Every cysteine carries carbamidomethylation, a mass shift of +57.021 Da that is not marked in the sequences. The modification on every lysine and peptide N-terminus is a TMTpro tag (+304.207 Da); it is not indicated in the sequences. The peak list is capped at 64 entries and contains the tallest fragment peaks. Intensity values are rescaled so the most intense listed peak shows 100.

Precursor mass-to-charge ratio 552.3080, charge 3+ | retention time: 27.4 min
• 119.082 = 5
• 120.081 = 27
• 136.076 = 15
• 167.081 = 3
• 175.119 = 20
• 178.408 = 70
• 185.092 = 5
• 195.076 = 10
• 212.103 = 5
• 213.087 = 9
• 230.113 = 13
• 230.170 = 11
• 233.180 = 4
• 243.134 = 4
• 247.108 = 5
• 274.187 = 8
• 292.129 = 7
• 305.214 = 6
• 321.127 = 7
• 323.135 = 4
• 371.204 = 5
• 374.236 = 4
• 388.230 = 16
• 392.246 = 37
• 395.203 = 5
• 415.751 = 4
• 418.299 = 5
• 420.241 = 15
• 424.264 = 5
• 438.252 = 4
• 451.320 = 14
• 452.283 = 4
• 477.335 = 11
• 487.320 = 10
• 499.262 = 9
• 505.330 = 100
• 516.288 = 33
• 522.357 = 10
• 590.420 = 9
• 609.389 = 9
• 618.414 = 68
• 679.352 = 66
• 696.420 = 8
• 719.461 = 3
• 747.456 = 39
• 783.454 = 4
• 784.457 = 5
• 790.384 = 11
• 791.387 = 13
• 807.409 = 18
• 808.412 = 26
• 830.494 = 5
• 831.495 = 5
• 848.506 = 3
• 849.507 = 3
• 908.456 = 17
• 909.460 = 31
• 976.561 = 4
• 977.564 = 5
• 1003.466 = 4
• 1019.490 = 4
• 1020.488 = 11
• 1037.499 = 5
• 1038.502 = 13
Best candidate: SLLETQYQNVR
Posterior probability: 0.99
Lower-ranked matches: none found
Calculated mass: 1653.9011 Da
Precursor mass error: +0.7 ppm
Cleavages seen: 10 of 10
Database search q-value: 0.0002
Protein: N-alpha-acetyltransferase 80 (NAA80, Q93015)
Location: 265-275
Neutral mass: 1653.902 Da
Order not fixed by the main ion series: none
Matched peaks:
Y immonium: 136.076
y1+: 175.119
int. TQ-H2O: 212.103
int. TQ: 230.113
int. LE: 243.134
y2+: 274.187
int. QY: 292.129
intact tag: 305.214
y3-NH3+: 371.204
y3+: 388.230
b1+: 392.246
a2+: 477.335
b2-H2O+: 487.320
y4-NH3+: 499.262
b2+: 505.330
y4+: 516.288
a3+: 590.420
b3+: 618.414
y5+: 679.352
a4+: 719.461
b4+: 747.456
y6-NH3+: 790.384
y6+: 807.409
b5-H2O+: 830.494
b5+: 848.506
b5+ 13C: 849.507
y7+: 908.456
b6+: 976.561
b6+ 13C: 977.564
y8-H2O+: 1019.490
y8+: 1037.499

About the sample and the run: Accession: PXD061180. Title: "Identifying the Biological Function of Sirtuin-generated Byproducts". Source species: Homo sapiens. Conditions of this sample: strain: HCT116; material: cell lysate; extract: soluble fraction after 48-58 °C heat gradient; multiplexed treatments: water control, O-acetyl-ADP-ribose, ADP-ribose, nicotinamide, NAD, AMP (1 mM each). Protease for the digest: trypsin. Spectra from Orbitrap Fusion Lumos, fragmentation method HCD.